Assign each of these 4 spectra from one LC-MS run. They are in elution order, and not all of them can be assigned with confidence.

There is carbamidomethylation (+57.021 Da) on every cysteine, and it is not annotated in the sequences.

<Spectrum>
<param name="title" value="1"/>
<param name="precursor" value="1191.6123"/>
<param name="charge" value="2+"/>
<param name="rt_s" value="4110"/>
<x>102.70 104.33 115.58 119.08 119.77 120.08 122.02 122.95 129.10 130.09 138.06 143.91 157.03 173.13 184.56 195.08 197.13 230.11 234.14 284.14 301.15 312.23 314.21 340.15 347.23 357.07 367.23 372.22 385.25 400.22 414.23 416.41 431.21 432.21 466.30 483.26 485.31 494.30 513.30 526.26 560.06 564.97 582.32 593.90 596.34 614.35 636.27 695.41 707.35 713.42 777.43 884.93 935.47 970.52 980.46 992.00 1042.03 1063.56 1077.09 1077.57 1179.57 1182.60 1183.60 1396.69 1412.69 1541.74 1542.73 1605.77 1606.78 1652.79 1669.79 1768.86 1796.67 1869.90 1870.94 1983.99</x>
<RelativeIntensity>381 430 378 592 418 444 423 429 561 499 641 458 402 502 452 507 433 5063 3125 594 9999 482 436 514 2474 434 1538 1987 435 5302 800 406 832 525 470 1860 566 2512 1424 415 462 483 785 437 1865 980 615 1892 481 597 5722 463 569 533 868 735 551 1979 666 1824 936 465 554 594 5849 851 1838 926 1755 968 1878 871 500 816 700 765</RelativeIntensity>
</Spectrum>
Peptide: TQAVLTVQEPHDGTQPWFISK
Conf.: firm, 99%
Elemental formula: C108H164N28O33; Precursor error: +3.6 ppm; Observed mass: 2381.210 Da; Stretches of unproven order: T1-Q2, P10-D12, G13-Q15, P16-W17, S20-K21
Interpreted peaks: 120.08 [immonium F] | 129.10 [y1-H2O] | 130.09 [y1-NH3] | 230.11 [b2] | 234.14 [y2] | 284.14 [internal PW] | 301.15 [b3] | 314.21 [internal VLT] | 347.23 [y3] | 372.22 [a4] | 385.25 [internal AVLT] | 400.22 [b4] | 431.21 [internal PWF] | 485.31 [a5] | 494.30 [y4] | 513.30 [b5] | 596.34 [b6-H2O] | 614.35 [b6] | 636.27 [internal PHDGTQ] | 695.41 [b7-H2O] | 713.42 [b7] | 777.43 [y6] | 884.93 [y15 2+] | 935.47 [y16 2+] | 970.52 [b9] | 992.00 [y17 2+] | 1063.56 [y9] | 1182.60 [precursor-H2O 2+] | 1412.69 [y12] | 1541.74 [y13] | 1605.77 [b15] | 1606.78 [b15 13C] | 1669.79 [y14] | 1768.86 [y15] | 1869.90 [y16]

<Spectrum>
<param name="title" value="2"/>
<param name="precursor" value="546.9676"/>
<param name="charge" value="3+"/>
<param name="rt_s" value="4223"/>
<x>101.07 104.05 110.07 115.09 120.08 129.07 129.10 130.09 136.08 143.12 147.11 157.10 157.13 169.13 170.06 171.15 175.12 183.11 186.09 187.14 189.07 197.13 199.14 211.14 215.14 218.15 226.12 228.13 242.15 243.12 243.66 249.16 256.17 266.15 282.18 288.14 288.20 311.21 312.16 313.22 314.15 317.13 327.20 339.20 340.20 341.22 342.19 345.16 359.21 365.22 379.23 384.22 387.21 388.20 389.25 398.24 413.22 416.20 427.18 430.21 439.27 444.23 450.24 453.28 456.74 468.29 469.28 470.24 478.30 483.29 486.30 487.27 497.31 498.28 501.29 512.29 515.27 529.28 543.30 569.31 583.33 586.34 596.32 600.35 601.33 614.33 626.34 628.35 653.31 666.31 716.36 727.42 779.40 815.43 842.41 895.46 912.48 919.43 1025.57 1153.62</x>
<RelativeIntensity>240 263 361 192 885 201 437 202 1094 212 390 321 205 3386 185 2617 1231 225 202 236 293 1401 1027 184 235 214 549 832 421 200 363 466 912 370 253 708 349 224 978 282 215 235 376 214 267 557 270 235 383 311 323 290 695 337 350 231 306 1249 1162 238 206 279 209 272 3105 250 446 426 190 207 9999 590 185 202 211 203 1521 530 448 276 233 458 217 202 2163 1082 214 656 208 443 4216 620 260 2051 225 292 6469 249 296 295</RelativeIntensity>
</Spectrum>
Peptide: VVGMVGALPVDDPTLR
Conf.: firm, 99%
Elemental formula: C72H123N19O22S; Precursor error: -0.1 ppm; Observed mass: 1637.881 Da; Stretches of unproven order: none
Interpreted peaks: 101.07 [internal GA-CO] | 104.05 [immonium M] | 129.07 [internal GA] | 129.10 [internal VG-CO] | 157.10 [internal VG] | 169.13 [internal PV-CO] | 171.15 [a2] | 175.12 [y1] | 187.14 [internal TL-CO] | 189.07 [internal GM] | 197.13 [internal PV] | 199.14 [b2] | 211.14 [internal LP] | 215.14 [internal TL] | 228.13 [internal VGA] | 242.15 [internal GAL] | 243.66 [y4 2+] | 256.17 [b3] | 282.18 [internal ALP] | 288.14 [internal VGM] | 288.20 [y2] | 312.16 [internal PVD] | 339.20 [internal GALP] | 341.22 [internal VGAL] | 345.16 [internal GMVG] | 359.21 [a4] | 387.21 [b4] | 389.25 [y3] | 427.18 [internal PVDD] | 456.74 [y8 2+] | 468.29 [y4-H2O] | 469.28 [y4-NH3] | 486.30 [y4] | 543.30 [b6] | 583.33 [y5-H2O] | 586.34 [a7] | 596.32 [b7-H2O] | 601.33 [y5] | 614.33 [b7] | 716.36 [y6] | 727.42 [b8] | 815.43 [y7] | 895.46 [y8-NH3] | 912.48 [y8] | 1025.57 [y9] | 1153.62 [y11]

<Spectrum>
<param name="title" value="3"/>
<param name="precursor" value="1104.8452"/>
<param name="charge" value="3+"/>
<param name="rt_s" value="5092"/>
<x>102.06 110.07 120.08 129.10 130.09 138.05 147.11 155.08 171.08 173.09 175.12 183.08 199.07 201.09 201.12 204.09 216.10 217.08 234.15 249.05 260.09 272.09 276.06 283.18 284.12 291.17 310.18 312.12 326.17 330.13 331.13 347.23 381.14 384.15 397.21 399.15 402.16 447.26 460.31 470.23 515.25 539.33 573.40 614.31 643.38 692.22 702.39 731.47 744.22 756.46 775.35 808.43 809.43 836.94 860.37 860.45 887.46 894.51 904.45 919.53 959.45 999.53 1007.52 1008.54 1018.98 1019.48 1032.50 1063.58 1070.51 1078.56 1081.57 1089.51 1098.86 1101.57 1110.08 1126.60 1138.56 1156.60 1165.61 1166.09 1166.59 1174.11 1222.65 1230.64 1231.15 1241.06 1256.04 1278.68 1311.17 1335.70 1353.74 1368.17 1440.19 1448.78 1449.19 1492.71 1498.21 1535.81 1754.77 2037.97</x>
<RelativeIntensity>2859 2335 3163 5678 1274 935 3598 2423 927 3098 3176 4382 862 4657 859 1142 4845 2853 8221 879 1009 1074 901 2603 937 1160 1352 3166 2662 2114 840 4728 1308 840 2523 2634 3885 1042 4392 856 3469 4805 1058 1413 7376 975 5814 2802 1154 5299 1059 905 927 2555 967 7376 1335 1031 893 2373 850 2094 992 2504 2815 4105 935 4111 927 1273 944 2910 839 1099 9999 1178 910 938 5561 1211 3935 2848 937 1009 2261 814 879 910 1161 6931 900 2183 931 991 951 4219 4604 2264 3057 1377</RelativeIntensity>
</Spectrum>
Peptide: EAESCDCLQGFQLTHSLGGGTGSGMGTLLLSK with an M+1 precursor
Conf.: speculative, 30%
Could also be: EAESCDCLQ[Deamidated]GFQLTHSLGGGTGSGMGTLLLSK [speculative, 30%]; EAESCDCLQ[Deamidated]GFQLTHSLGGGTGSGMGTLLISK [speculative, 30%]
Observed mass: 3311.514 Da (M+1 peak)
Interpreted peaks (best match): 102.06 [a1] | 110.07 [immonium H] | 120.08 [immonium F] | 129.10 [y1-H2O] | 130.09 [y1-NH3] | 147.11 [y1] | 173.09 [a2] | 183.08 [b2-H2O] | 199.07 [internal ES-H2O] | 201.09 [b2] | 201.12 [internal SL] | 216.10 [internal GGT] | 217.08 [internal ES] | 234.15 [y2] | 276.06 [internal CD] | 312.12 [b3-H2O] | 330.13 [b3] | 347.23 [y3] | 399.15 [b4-H2O] | 460.31 [y4] | 573.40 [y5] | 692.22 [b6] | 731.47 [y7] | 836.94 [y18 2+] | 887.46 [y19 2+] | 919.53 [y9] | 999.53 [y21-NH3 2+] | 1063.58 [y11] | 1081.57 [y22 2+] | 1101.57 [y23-NH3 2+] | 1110.08 [y23 2+] | 1174.11 [y24 2+] | 1230.64 [y25 2+] | 1231.15 [y25 2+ 13C] | 1278.68 [y14] | 1335.70 [y15] | 1368.17 [y27 2+] | 1448.78 [y16] | 1535.81 [y17]

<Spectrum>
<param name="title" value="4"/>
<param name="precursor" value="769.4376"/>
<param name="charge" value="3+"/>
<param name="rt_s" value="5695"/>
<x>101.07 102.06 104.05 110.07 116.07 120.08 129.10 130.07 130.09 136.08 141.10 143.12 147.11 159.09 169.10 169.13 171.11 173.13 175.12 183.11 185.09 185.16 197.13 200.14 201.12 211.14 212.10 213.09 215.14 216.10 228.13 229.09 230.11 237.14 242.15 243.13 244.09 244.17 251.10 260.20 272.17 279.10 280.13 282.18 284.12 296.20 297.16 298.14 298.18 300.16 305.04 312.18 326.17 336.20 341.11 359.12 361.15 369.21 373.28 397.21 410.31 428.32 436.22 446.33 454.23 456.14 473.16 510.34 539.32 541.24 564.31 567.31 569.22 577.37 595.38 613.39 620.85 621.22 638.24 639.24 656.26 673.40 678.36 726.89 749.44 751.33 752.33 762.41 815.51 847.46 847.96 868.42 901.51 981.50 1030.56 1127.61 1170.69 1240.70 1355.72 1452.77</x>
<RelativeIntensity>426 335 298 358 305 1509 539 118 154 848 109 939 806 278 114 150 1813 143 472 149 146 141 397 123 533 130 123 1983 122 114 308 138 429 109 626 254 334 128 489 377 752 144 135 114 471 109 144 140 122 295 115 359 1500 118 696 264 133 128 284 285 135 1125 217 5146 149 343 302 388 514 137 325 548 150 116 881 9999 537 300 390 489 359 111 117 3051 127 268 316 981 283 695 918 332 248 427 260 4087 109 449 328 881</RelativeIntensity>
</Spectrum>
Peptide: [Carbamyl]-ILKSKGLAPDLPEDLYHLIK
Conf.: good, 90%
Elemental formula: C107H176N26O30; Precursor error: -5.9 ppm; Observed mass: 2305.291 Da; Stretches of unproven order: I1-K5, G6-L7, D14-L15
Interpreted peaks: 102.06 [immonium E] | 110.07 [immonium H] | 129.10 [a1] | 130.09 [y1-NH3] | 136.08 [immonium Y] | 147.11 [y1] | 242.15 [internal GLA] | 260.20 [y2] | 282.18 [internal LAP] | 284.12 [internal APD] | 326.17 [internal PDL] | 373.28 [y3] | 397.21 [internal LAPD] | 510.34 [y4] | 564.31 [y9 2+] | 620.85 [y10 2+] | 673.40 [y5] | 678.36 [y11 2+] | 726.89 [y12 2+] | 762.41 [y13 2+] | 847.46 [y15 2+] | 847.96 [y15 2+ 13C] | 901.51 [y7] | 1030.56 [y8] | 1127.61 [y9] | 1240.70 [y10] | 1355.72 [y11] | 1452.77 [y12]

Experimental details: Organism of origin: Homo sapiens. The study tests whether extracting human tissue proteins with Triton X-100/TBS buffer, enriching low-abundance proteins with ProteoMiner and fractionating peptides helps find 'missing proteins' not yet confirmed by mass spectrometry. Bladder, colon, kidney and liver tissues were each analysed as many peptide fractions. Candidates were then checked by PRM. Sample conditions: material: kidney tissue; method: LC-MS/MS, Q Exactive HF. For digestion, trypsin was used. The experiment used HCD for fragmentation.